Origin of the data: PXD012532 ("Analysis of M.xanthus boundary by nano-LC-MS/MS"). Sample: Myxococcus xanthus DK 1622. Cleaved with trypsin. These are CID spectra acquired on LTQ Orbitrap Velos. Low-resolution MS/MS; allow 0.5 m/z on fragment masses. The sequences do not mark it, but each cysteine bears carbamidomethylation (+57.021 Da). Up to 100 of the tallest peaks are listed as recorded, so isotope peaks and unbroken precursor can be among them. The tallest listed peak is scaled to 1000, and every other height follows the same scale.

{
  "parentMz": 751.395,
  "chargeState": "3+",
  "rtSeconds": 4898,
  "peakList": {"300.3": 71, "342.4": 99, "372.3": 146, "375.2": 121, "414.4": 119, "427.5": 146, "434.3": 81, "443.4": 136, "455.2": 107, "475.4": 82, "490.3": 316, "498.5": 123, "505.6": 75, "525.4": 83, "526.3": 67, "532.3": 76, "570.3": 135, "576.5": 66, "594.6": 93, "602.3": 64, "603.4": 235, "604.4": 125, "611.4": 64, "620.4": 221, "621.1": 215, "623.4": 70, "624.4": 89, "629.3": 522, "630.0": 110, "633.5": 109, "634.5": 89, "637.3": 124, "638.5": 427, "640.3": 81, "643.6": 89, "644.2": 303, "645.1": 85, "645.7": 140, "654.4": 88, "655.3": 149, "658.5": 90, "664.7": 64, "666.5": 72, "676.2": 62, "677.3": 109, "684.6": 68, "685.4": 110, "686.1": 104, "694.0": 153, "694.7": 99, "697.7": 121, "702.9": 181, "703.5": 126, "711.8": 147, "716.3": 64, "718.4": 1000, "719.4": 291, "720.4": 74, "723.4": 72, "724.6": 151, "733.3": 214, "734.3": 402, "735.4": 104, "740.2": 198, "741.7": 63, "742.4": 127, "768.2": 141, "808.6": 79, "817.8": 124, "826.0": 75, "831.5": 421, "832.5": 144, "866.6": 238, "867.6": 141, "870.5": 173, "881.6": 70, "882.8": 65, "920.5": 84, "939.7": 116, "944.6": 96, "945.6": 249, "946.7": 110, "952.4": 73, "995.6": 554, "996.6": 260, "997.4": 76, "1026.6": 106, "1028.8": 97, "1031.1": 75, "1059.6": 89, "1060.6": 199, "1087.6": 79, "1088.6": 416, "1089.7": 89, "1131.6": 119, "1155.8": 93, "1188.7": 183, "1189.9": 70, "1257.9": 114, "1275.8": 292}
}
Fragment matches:
- 375.2: y(3)
- 490.3: y(4)
- 603.4: y(5)
- 718.4: y(6)
- 831.5: y(7)
- 945.6: y(8)
- 1059.6: y(9)
- 629.3: y(11)++
- 694.0: y(12)++
- 525.4: b(5)
- 638.5: b(6)
- 866.6: b(8)
- 995.6: b(9)
- 498.5: b(9)++
- 654.4: b(12)++
- 768.2: b(14)++
- 939.7: b(17)++
- 604.4: y(5) iso1
- 719.4: y(6) iso1
- 832.5: y(7) iso1
- 867.6: b(8) iso1
- 946.7: y(8) iso1
- 996.6: b(9) iso1
Likeliest peptide: KPEGLLLDEPTNNLDIDSIR (prob. 99%)
Modifications: none | Molecular formula: C97H162N26O35 | Calculated mass: 2251.1696 Da | Intensity explained: 39% | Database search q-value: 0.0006 | Protein match: Probable ATP-binding protein YbiT (MXAN_4586, Q1D3L9) | Taxon: Myxococcus xanthus